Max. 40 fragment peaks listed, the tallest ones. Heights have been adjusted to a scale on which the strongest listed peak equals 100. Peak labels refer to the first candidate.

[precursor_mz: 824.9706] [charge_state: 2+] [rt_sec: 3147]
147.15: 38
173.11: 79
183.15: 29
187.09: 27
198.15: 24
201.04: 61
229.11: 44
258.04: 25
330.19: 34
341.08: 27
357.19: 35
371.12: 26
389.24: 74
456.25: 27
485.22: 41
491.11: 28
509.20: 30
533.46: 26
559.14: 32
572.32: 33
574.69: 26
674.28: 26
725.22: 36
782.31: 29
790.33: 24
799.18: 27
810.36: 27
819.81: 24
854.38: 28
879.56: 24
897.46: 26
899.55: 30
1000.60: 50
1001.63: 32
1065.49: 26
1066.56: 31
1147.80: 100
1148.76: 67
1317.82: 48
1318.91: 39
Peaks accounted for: 147.15 -> y1, 357.19 -> y3, 485.22 -> y4, 572.32 -> y5, 1000.60 -> y9, 1147.80 -> y10, 574.69 -> y10^2, 1317.82 -> y12, 725.22 -> y13^2, 201.04 -> b2, 389.24 -> b4, 183.15 -> b2-18, 371.12 -> b4-18, 173.11 -> a2, 1001.63 -> y9 13C, 1148.76 -> y10 13C, 1318.91 -> y12 13C
Suggested sequence: SIMGIFSLDLSKPIK
Confidence: almost certain, 99%
Alternatives: none
Mods: none
Calculated mass: 1647.9270 Da
Mass error: -0.2 ppm
Bonds covered: 9 of 14
Precursor neutral mass: 1647.927 Da
Order not fixed by the main ion series: S1-I2, S7-L10, P13-I14

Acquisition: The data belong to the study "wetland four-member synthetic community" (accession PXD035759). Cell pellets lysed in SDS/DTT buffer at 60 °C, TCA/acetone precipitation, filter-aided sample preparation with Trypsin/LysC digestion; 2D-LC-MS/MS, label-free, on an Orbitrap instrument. Conditions of this sample: organism: Ruminiclostridium cellulolyticum + Desulfovibrio vulgaris + Methanospirillum hungatei + Methanosaeta concilii; strain: H10 + Hildenborough + JF-1 + GP6; material: cells (quad-culture cell pellet); medium: modified VM medium with 10 g/L cellulose. Cleaved with trypsin. Fragmentation: HCD; instrument: LTQ Orbitrap Elite. Low-resolution MS/MS; allow 0.5 m/z on fragment masses.